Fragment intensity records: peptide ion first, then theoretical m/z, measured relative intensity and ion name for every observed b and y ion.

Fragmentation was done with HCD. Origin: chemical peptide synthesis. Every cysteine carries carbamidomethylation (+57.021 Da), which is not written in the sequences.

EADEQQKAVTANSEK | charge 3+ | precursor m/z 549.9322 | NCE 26
  [900.406,3%] b_8
  [819.421,10%] y_8
  [759.873,8%] y_14²⁺
  [748.384,27%] y_7
  [724.355,33%] y_13²⁺
  [701.274,1%] b_6
  [666.841,10%] y_12²⁺
  [649.315,100%] y_6
  [602.320,9%] y_11²⁺
  [573.215,1%] b_5
  [548.267,24%] y_5
  [477.230,13%] y_4
  [474.261,9%] y_9²⁺
  [450.707,3%] b_8²⁺
  [415.188,1%] b_7²⁺
  [374.695,5%] y_7²⁺
  [363.187,2%] y_3
  [325.161,13%] y_6²⁺
  [276.155,1%] y_2
  [274.637,1%] y_5²⁺
  [201.087,3%] b_2
  [147.113,1%] y_1

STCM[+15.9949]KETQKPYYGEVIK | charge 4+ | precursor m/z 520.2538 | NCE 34
  [968.509,100%] y_8
  [871.456,25%] y_7
  [860.371,7%] b_14²⁺
  [791.927,14%] y_13²⁺
  [767.339,6%] b_12²⁺
  [727.880,9%] y_12²⁺
  [708.393,43%] y_6
  [664.325,23%] y_16³⁺
  [663.359,16%] y_11²⁺
  [630.643,30%] y_15³⁺
  [577.299,15%] y_14³⁺
  [548.805,14%] y_9²⁺
  [545.329,32%] y_5
  [484.758,43%] y_8²⁺
  [359.265,8%] y_3
  [260.197,27%] y_2
  [189.087,32%] b_2
  [147.113,77%] y_1

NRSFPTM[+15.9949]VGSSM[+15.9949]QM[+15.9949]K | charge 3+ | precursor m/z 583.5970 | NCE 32
  [1046.432,3%] y_9
  [899.396,38%] y_8
  [850.388,59%] b_7
  [800.328,76%] y_7
  [743.306,25%] y_6
  [703.352,46%] b_6
  [656.274,17%] y_5
  [569.242,8%] y_4
  [505.252,100%] b_4
  [503.742,3%] b_9²⁺
  [475.232,8%] b_8²⁺
  [450.202,3%] y_8²⁺
  [425.697,18%] b_7²⁺
  [422.207,4%] y_3
  [400.667,2%] y_7²⁺
  [358.183,3%] b_3
  [352.180,2%] b_6²⁺
  [301.656,7%] b_5²⁺
  [294.148,8%] y_2
  [147.113,12%] y_1

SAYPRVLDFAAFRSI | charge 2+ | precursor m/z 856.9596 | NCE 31
  [1191.616,17%] b_11
  [1138.625,8%] y_10
  [1120.579,7%] b_10
  [1039.557,10%] y_9
  [926.473,13%] y_8
  [902.473,97%] b_8
  [811.446,100%] y_7
  [791.412,9%] b_14²⁺
  [777.925,9%] y_13²⁺
  [747.896,25%] b_13²⁺
  [696.393,13%] y_12²⁺
  [593.341,5%] y_5
  [575.294,10%] b_5
  [219.134,7%] y_2
  [159.076,3%] b_2

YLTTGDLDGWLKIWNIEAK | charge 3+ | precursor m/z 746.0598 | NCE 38
  [1357.763,31%] y_11
  [1114.662,52%] y_9
  [1001.578,65%] y_8
  [929.989,18%] y_16²⁺
  [873.483,76%] y_7
  [793.440,18%] y_13²⁺
  [760.399,88%] y_6
  [736.898,16%] y_12²⁺
  [679.385,20%] y_11²⁺
  [574.320,27%] y_5
  [460.277,31%] y_4
  [378.202,15%] b_3
  [347.193,39%] y_3
  [277.155,76%] b_2
  [218.150,100%] y_2
  [147.113,65%] y_1

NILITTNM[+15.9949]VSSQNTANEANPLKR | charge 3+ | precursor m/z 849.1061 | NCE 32
  [1628.835,6%] y_15
  [1529.767,27%] y_14
  [1442.735,12%] y_13
  [1355.703,9%] y_12
  [1227.644,17%] y_11
  [1159.592,18%] y_21²⁺
  [1113.601,12%] y_10
  [1103.050,21%] y_20²⁺
  [1046.508,42%] y_19²⁺
  [1012.553,19%] y_9
  [995.984,16%] y_18²⁺
  [945.460,12%] y_17²⁺
  [941.516,16%] y_8
  [917.476,3%] b_8
  [888.439,8%] y_16²⁺
  [827.473,10%] y_7
  [814.921,12%] y_15²⁺
  [765.387,15%] y_14²⁺
  [721.871,6%] y_13²⁺
  [698.431,16%] y_6
  [627.394,15%] y_5
  [513.351,32%] y_4
  [471.262,2%] y_8²⁺
  [454.302,5%] b_4
  [416.298,2%] y_3
  [341.218,70%] b_3
  [303.214,5%] y_2
  [228.134,100%] b_2
  [175.119,27%] y_1

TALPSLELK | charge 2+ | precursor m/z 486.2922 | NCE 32
  [870.529,3%] y_8
  [799.492,20%] y_7
  [686.408,100%] y_6
  [589.356,11%] y_5
  [502.324,5%] y_4
  [400.250,5%] y_7²⁺
  [389.239,5%] y_3
  [343.708,26%] y_6²⁺
  [286.176,7%] b_3
  [260.197,9%] y_2
  [173.092,74%] b_2
  [147.113,4%] y_1

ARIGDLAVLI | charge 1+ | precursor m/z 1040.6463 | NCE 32
  [909.552,15%] b_9
  [796.468,6%] b_8
  [626.362,5%] b_6
  [513.278,100%] b_5
  [228.146,9%] b_2

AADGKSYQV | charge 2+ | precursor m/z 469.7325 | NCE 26
  [867.421,14%] y_8
  [821.379,26%] b_8
  [796.384,100%] y_7
  [693.320,17%] b_7
  [681.357,23%] y_6
  [624.335,3%] y_5
  [530.257,3%] b_6
  [496.240,1%] y_4
  [443.225,3%] b_5
  [434.214,2%] y_8²⁺
  [411.193,9%] b_8²⁺
  [409.208,1%] y_3
  [398.695,1%] y_7²⁺
  [347.164,1%] b_7²⁺
  [315.130,1%] b_4
  [258.108,10%] b_3
  [246.145,5%] y_2
  [143.081,65%] b_2
  [118.086,19%] y_1

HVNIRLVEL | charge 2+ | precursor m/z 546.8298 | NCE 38
  [961.558,2%] b_8
  [955.594,73%] y_8
  [856.525,100%] y_7
  [832.515,3%] b_7
  [742.482,11%] y_6
  [733.447,3%] b_6
  [629.398,10%] y_5
  [620.363,4%] b_5
  [481.283,11%] b_8²⁺
  [464.262,5%] b_4
  [416.761,9%] b_7²⁺
  [360.213,1%] y_3
  [351.178,4%] b_3
  [310.685,18%] b_5²⁺
  [261.145,1%] y_2
  [237.135,45%] b_2
  [132.102,5%] y_1

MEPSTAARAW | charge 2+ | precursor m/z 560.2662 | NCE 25
  [988.485,1%] y_9
  [915.435,1%] b_9
  [859.442,35%] y_8
  [844.398,1%] b_8
  [762.389,6%] y_7
  [675.357,7%] y_6
  [617.260,1%] b_6
  [574.310,4%] y_5
  [503.272,3%] y_4
  [494.746,1%] y_9²⁺
  [432.235,1%] y_3
  [430.225,100%] y_8²⁺
  [381.698,1%] y_7²⁺
  [358.143,1%] b_3
  [338.182,1%] y_6²⁺
  [276.134,1%] y_2
  [261.090,17%] b_2
  [205.097,2%] y_1

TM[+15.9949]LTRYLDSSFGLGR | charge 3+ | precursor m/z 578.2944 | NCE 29
  [1184.562,3%] b_10
  [1114.553,1%] y_10
  [1097.530,2%] b_9
  [1010.498,4%] b_8
  [951.489,2%] y_9
  [895.471,3%] b_7
  [838.405,21%] y_8
  [816.414,10%] y_14²⁺
  [782.387,6%] b_6
  [751.371,1%] b_13²⁺
  [742.896,100%] y_13²⁺
  [723.378,19%] y_7
  [694.829,1%] b_12²⁺
  [686.354,27%] y_12²⁺
  [636.346,16%] y_6
  [635.831,5%] y_11²⁺
  [619.323,3%] b_5
  [592.784,1%] b_10²⁺
  [549.314,25%] y_5
  [505.752,10%] b_8²⁺
  [476.248,1%] y_9²⁺
  [463.222,1%] b_4
  [448.239,3%] b_7²⁺
  [402.246,37%] y_4
  [391.697,7%] b_6²⁺
  [362.174,3%] b_3
  [345.224,4%] y_3
  [318.677,1%] y_6²⁺
  [310.165,4%] b_5²⁺
  [275.161,5%] y_5²⁺
  [249.090,19%] b_2
  [232.140,3%] y_2
  [175.119,3%] y_1